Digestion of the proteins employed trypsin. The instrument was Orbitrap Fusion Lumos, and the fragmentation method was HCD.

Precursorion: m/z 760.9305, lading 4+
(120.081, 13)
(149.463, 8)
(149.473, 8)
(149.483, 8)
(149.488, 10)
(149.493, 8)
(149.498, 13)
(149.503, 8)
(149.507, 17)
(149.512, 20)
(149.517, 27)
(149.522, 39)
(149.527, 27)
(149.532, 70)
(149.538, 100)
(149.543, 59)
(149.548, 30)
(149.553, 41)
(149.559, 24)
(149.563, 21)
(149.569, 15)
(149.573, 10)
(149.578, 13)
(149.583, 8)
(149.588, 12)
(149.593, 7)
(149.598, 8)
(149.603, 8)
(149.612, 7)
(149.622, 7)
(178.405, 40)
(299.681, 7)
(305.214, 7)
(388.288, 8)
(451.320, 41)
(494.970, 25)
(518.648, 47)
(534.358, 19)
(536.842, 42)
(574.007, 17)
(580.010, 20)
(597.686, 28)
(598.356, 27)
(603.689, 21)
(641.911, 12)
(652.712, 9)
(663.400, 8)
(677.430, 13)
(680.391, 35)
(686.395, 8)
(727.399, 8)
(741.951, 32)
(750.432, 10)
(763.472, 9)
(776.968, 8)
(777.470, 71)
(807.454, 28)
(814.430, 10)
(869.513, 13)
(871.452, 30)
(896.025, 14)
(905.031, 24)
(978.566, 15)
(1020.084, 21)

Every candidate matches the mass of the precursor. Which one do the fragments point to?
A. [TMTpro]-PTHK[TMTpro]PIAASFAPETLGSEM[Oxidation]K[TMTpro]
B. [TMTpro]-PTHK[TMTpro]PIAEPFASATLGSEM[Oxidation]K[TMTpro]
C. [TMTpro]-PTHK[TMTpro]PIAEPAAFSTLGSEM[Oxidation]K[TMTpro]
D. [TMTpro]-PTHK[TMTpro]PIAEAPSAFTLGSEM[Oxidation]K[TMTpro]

Answer D: [TMTpro]-PTHK[TMTpro]PIAEAPSAFTLGSEM[Oxidation]K[TMTpro]. b and y ions matched to peaks: 12 for A, 14 for B, 14 for C and 20 for D.

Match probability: 99%
Interpreted peaks:
120.081	F immonium
299.681	y2 2+
305.214	intact tag
451.320	y1
494.970	b8 3+
518.648	b9 3+
534.358	y2-CH4SO
536.842	b4 2+
580.010	b11 3+
598.356	y2
603.689	b12 3+
641.911	b6 2+
652.712	b13 3+
663.400	y3-CH4SO
677.430	b7 2+
686.395	b14 3+
727.399	y3
741.951	b8 2+
750.432	y4-CH4SO
777.470	b9 2+
807.454	y5-CH4SO
814.430	y4
869.513	b11 2+
871.452	y5
896.025	b12-H2O 2+
905.031	b12 2+
978.566	b13 2+
1020.084	b14-H2O 2+